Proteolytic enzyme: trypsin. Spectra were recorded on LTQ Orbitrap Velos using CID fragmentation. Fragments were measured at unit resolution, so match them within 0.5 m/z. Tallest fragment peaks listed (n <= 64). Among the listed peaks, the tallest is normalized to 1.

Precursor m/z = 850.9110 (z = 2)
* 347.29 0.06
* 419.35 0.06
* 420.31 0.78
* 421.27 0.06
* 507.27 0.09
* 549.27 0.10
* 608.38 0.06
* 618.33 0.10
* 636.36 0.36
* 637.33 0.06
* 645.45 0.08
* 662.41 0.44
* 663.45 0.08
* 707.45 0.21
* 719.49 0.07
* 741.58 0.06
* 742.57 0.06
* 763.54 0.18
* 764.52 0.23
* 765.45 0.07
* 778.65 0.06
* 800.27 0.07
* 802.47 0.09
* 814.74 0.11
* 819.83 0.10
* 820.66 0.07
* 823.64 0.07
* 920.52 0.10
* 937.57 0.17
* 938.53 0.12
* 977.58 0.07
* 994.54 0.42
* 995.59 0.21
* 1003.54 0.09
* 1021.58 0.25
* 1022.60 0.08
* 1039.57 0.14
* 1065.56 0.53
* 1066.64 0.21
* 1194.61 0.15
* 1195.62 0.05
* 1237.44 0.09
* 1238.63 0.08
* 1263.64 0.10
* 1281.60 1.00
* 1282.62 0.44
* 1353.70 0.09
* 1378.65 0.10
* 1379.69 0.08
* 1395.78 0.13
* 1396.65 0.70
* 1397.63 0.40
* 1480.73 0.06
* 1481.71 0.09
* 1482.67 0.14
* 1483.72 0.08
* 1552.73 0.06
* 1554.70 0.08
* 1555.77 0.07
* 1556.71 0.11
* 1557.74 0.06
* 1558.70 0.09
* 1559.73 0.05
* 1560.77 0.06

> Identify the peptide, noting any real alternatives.
[iTRAQ8plex]-DSEAGSSTPTTSTR, secure

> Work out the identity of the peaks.
1281.60 -> y13, 420.31 -> b1, 1065.56 -> y11, 1282.62 -> y13 M+1, 662.41 -> y6, 994.54 -> y10, 636.36 -> b3, 1021.58 -> b8-H2O, 764.52 -> b5, 707.45 -> b4, 995.59 -> y10 M+1, 1066.64 -> y11 M+1, 763.54 -> y7, 937.57 -> y9, 1194.61 -> y12, 1039.57 -> b8, 938.53 -> b7, 618.33 -> b3-H2O, 1263.64 -> y13-H2O, 920.52 -> b7-H2O or y9-NH3, 507.27 -> b2, 663.45 -> y6 M+1, 645.45 -> y6-NH3, 1022.60 -> b8-H2O M+1, 977.58 -> y10-NH3, 765.45 -> b5 M+1, 608.38 -> a3, 637.33 -> b3 M+1, 421.27 -> b1 M+1, 1195.62 -> y12 M+1

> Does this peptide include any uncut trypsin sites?
Missed sites: 0.

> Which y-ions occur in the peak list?
y6, y7, y9, y10, y11, y12 and y13.

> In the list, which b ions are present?
b1, b2, b3, b4, b5, b7 and b8.

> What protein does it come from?
SWI/SNF-related matrix-associated actin-dependent regulator of chromatin subfamily A member 4 (Smarca4, Q8K1P7, Rattus norvegicus), residues 1383 to 1396.